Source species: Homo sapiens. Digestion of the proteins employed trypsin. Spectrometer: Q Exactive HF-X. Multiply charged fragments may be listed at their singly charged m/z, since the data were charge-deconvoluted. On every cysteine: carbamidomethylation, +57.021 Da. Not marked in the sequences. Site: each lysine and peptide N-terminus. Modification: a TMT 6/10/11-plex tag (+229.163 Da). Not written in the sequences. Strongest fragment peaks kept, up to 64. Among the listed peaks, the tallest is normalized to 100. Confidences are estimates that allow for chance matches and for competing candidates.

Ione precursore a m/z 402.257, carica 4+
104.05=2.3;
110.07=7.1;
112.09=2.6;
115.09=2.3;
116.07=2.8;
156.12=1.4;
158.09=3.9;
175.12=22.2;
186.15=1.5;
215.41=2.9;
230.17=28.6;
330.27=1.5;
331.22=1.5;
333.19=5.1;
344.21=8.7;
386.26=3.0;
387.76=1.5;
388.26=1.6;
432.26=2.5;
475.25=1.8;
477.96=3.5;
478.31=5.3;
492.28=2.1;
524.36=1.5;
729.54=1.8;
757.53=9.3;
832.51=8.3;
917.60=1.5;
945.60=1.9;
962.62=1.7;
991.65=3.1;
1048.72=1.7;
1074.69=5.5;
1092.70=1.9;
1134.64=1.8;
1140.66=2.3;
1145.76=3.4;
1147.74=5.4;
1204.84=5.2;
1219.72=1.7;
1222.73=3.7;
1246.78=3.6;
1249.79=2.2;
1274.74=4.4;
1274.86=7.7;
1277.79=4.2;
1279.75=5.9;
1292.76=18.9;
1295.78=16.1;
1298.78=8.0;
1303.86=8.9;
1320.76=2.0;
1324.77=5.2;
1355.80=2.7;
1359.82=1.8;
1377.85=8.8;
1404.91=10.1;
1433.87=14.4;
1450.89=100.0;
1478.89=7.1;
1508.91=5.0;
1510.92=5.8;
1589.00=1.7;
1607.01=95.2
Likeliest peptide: NMKLKER (prob. 90%)
Modifications: only the fixed ones
Formula: C62[13C]12H131N16[15N]3O17S
Monoisotopic mass: 1605.0005 Da
Explained intensity: 16%
Bonds covered: 5 of 6
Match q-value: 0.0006
Measured neutral mass: 1604.999 Da
Stretches of unproven order: K5-E6
Fragment annotation: 104.05 [imm(M)]; 112.09 [imm(R-17)]; 158.09 [y1-17]; 175.12 [y1]; 230.17 [cleaved tag]; 344.21 [b1]; 387.76 [y4(2+)]; 475.25 [b2]; 832.51 [b3]; 917.60 [a4]; 945.60 [b4]